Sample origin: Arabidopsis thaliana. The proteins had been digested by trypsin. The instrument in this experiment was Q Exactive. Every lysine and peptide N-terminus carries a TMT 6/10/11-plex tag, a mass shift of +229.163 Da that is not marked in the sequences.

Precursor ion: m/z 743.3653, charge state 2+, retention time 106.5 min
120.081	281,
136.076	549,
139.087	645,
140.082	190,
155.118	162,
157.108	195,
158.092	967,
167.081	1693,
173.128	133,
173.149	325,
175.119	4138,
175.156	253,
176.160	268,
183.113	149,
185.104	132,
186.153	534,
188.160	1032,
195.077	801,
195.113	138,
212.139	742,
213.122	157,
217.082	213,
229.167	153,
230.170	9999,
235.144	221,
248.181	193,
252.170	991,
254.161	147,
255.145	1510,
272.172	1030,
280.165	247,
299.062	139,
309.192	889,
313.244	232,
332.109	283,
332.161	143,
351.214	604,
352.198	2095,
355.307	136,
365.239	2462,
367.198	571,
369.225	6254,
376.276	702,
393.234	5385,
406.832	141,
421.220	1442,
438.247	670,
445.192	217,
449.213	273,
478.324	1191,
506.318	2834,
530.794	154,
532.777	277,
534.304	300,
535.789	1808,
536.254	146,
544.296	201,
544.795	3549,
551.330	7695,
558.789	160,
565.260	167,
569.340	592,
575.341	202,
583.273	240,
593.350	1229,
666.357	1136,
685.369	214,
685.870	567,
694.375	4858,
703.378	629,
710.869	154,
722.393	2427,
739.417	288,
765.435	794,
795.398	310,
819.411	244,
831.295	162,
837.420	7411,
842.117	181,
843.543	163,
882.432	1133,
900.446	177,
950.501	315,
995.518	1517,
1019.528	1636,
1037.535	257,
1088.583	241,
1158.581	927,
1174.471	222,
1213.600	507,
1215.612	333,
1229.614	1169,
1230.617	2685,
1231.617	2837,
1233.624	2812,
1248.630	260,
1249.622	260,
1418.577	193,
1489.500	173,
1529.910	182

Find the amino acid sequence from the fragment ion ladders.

Since the precursor at m/z 743.3653 has charge 2+, its neutral mass is 1484.716 Da.

y ions: C-terminus first, starting mass water plus a proton (19.018):
y1 175.119: +156.101 = R
y2 272.172: +97.053 = P
y3 369.225: +97.053 = P
Step from the last y ion to MH+: 1116.50 = an open gap

b series, read from the N-terminus, starting from a proton (1.007):
b1 393.234: +392.227 = Y with the terminal +229.16
b2 506.318: +113.084 = L/I
b3 593.350: +87.032 = S
b4 722.393: +129.043 = E
b5 837.420: +115.027 = D
b6 950.501: +113.081 = L/I

b 950.501 plus y 369.225 differs from the neutral mass plus two protons by 167.00 = S(+79.97)

YLSEDLS[+79.9663]PPR is the matched peptide, and its calculated mass is 1484.712 Da. The ladders do not distinguish L from I.

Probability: 0.99
Labelled peaks: {"230.17": "tag ion", "551.33": "y5-H3PO4", "837.42": "b5", "369.23": "y3", "393.23": "b1", "694.38": "precursor-H3PO4++", "175.12": "y1", "506.32": "b2", "365.24": "a1", "722.39": "b4", "352.20": "y3-NH3", "1019.53": "b7-H3PO4", "995.52": "y9-H3PO4", "255.15": "y2-NH3", "593.35": "b3", "478.32": "a2", "666.36": "y6-H3PO4", "882.43": "y8-H3PO4", "272.17": "y2", "158.09": "y1-NH3", "438.25": "y4-H3PO4", "351.21": "y3-H2O", "136.08": "imm Y", "950.50": "b6", "795.40": "y7-H3PO4", "332.11": "int SED", "819.41": "b5-H2O", "445.19": "int LSED", "217.08": "int SE", "575.34": "b3-H2O", "157.11": "y1-H2O", "254.16": "y2-H2O", "195.11": "int PP"}